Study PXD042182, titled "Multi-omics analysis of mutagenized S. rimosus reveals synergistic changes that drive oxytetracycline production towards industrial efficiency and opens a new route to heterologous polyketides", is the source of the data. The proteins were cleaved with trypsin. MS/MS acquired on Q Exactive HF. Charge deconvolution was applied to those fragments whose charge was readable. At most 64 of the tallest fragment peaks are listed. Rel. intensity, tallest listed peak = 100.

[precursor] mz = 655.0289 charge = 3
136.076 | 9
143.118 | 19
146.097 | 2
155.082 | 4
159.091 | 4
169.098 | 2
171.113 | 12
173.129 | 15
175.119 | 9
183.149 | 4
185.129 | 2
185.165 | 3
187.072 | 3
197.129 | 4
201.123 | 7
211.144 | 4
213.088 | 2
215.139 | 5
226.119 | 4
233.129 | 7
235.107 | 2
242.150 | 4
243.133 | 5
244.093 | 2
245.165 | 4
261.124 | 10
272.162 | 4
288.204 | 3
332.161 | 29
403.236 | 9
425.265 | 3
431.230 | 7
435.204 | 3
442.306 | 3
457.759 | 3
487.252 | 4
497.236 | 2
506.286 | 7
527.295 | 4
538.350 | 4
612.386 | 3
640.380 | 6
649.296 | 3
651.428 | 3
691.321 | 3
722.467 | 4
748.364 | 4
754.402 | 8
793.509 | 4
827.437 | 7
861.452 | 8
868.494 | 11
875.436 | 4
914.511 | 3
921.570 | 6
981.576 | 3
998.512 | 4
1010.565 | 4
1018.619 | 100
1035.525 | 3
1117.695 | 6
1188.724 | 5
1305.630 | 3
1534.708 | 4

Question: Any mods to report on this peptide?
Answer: No, none to report.

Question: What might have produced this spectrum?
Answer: GIADGTPYAVPGAAALLHLR (confidence 99%)

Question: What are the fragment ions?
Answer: 136.076: imm(Y); 143.118: a2; 155.082: int. PG; 171.113: b2; 175.119: y1; 185.129: int. IA; 187.072: int. AD; 197.129: int. VP; 226.119: int. PGA; 233.129: int. PY-CO; 235.107: int. YA; 242.150: b3; 244.093: int. ADG; 261.124: int. PY; 288.204: y2; 332.161: int. PYA; 425.265: y3; 431.230: int. PYAV; 497.236: b6-H2O; 538.350: y4; 651.428: y5; 722.467: y6; 793.509: y7; 921.570: y9; 1018.619: y10; 1117.695: y11; 1188.724: y12

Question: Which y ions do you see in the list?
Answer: y1, y2, y3, y4, y5, y6, y7, y9, y10, y11 and y12.

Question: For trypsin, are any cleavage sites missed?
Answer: It has none.